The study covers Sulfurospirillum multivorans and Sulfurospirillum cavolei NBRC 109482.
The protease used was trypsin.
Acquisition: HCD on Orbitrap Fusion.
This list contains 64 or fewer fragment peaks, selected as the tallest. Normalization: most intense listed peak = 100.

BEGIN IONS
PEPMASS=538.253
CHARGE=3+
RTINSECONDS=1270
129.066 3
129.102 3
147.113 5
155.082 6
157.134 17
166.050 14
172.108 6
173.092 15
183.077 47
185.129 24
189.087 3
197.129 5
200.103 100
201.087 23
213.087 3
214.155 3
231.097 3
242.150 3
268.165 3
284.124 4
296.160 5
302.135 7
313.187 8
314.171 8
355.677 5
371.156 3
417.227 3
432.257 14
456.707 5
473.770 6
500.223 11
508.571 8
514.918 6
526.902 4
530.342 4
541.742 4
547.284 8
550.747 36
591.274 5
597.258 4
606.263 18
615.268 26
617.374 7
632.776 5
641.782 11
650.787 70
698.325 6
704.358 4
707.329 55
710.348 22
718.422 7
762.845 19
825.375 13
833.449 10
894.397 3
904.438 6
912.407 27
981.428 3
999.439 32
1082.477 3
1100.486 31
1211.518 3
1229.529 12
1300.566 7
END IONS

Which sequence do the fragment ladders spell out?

The precursor, m/z 538.253 with charge state 3+, has neutral mass 1611.737 Da.

y series (read from the C-terminus; start 19.018, water plus a proton):
y1 147.113: +128.095 = K
y3 432.257: +285.144 = a gap that fits E + R, or V + W (order open)
y4 547.284: +115.027 = D
y5 710.348: +163.064 = Y
y6 825.375: +115.027 = D
y7 912.407: +87.032 = S
y8 999.439: +87.032 = S
y9 1100.486: +101.047 = T
y10 1229.529: +129.043 = E
y11 1300.566: +71.037 = A
MH+ - last y ion: 312.18 = unidentified residues

Series: b; read from: N-terminus; start: a proton (1.007):
b2 200.103: +199.096 = a gap that fits A + Q (order open)
b3 313.187: +113.084 = L/I

What the steps support is <199.096>LAETSSDYD<285.144>K; they leave the rest open. L is written for L/I.

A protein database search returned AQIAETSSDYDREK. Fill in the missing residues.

AQ weighs 199.096, for the gap of 199.096.
RE weighs 285.144, for the gap of 285.144.
The whole peptide comes to 1611.738 Da, against 1611.737 measured.

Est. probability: 99%
Assigned peaks: y1-18 (129.102); y1 (147.113); IA-28 internal (157.134); a2 (172.108); AE-28 internal (173.092); b2-17 (183.077); IA internal (185.129); TS internal (189.087); b2 (200.103); AE internal (201.087); ET-18 internal (213.087); ET internal (231.097); AET-18 internal (284.124); b3-17 (296.160); AET internal (302.135); b3 (313.187); IAE internal (314.171); y5^2+ (355.677); y3 (432.257); y7^2+ (456.707); y8^2+ (500.223); y9-18^2+ (541.742); y4 (547.284); y9^2+ (550.747); y10-18^2+ (606.263); y10^2+ (615.268); y11-18^2+ (641.782); y11^2+ (650.787); y12-18^2+ (698.325); y12^2+ (707.329); y5 (710.348); y13-17^2+ (762.845); y6 (825.375); y7-18 (894.397); y7 (912.407); y8-18 (981.428); y8 (999.439); y9-18 (1082.477); y9 (1100.486); y10-18 (1211.518); y10 (1229.529); y11 (1300.566)
Another precursor seems to contribute: GALDTSGVAKR (2+), giving b2 (129.066); b3 (242.150); y5 (530.342); y6 (617.374); y7 (718.422); y8 (833.449)